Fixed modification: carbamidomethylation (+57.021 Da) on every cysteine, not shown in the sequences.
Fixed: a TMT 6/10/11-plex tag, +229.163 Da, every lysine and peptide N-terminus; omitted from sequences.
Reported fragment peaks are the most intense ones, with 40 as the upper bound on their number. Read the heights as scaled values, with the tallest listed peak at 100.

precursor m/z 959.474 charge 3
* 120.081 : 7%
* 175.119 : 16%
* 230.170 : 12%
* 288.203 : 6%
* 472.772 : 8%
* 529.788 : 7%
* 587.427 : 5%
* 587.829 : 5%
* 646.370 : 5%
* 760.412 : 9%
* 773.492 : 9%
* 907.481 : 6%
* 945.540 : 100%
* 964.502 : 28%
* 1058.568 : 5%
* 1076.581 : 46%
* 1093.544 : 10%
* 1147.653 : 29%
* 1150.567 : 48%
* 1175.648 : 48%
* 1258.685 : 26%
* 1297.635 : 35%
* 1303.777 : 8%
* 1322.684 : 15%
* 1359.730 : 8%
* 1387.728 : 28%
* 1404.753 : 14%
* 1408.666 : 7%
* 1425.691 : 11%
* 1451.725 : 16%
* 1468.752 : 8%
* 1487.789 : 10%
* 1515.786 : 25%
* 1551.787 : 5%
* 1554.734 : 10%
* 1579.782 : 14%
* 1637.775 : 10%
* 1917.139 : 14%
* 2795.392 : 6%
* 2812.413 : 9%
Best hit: KGEGDMVM(ox)EQFGEGFNMNIIR, probability 99%
Modified residues: oxidation on M8 | Chemical formula: C118[13C]8H200N30[15N]2O38S3 | Calculated mass: 2875.4073 Da | Intensity explained: 87% | Cleavages seen: 16 of 20 | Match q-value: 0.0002 | From protein: GMP synthase [glutamine-hydrolyzing] (guaA, P64296) | Position in protein: 258-278 | Taxon: Staphylococcus aureus | Neutral mass: 2875.400 Da | Residues whose order the peaks leave open: G2-E3, G4-D5, M17-I19
Fragment annotation:
945.540  b5
1150.567  y10
1175.648  b7
1076.581  b6
1297.635  y11
1147.653  a7
964.502  y8
1387.728  b9-CH4SO
1258.685  b8-CH4SO
1515.786  b10-CH4SO
175.119  y1
1451.725  b9
1322.684  b8
1579.782  b10
230.170  whole tag
1425.691  y12
1637.775  y14-CH4SO
1093.544  y9
1554.734  y13
773.492  b3
760.412  y6
120.081  imm(F)
529.788  b6-H2O²⁺
1408.666  y12-NH3
907.481  y7
288.203  y2
1058.568  b6-H2O
1551.787  a10
587.427  b1
646.370  y5

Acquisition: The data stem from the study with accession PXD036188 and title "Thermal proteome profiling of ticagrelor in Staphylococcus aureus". The sample under study is from Staphylococcus aureus. Sample details: tmt mix: ticagrelor doses and temperatures (2D thermal proteome profiling). Cleaved with trypsin. These spectra were measured on Q Exactive.